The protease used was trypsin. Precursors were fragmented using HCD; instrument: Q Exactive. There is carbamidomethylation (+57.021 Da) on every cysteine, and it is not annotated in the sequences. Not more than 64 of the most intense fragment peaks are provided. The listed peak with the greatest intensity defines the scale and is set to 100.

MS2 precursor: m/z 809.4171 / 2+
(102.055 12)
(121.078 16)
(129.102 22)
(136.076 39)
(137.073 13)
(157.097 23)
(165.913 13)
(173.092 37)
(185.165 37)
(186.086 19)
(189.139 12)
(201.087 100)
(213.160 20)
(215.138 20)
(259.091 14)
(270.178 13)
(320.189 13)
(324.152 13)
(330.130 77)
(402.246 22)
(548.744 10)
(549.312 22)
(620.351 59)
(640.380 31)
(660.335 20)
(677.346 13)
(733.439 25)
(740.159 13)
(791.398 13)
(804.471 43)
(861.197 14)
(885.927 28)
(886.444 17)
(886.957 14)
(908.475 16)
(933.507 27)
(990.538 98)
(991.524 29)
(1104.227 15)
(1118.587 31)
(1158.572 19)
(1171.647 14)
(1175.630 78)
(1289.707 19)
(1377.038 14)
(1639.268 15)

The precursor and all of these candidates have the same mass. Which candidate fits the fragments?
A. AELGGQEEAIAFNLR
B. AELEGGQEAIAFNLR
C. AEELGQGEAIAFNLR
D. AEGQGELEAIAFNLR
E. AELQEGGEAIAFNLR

Best fit: C

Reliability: almost certain, 99%
Peak annotations: 102.055 imm(E), 173.092 a_2, 186.086 int. GQ, 201.087 b_2, 259.091 int. EE, 330.130 b_3, 402.246 y_3, 549.312 y_4, 620.351 y_5, 733.439 y_6, 804.471 y_7, 933.507 y_8, 990.538 y_9, 1118.587 y_10, 1175.630 y_11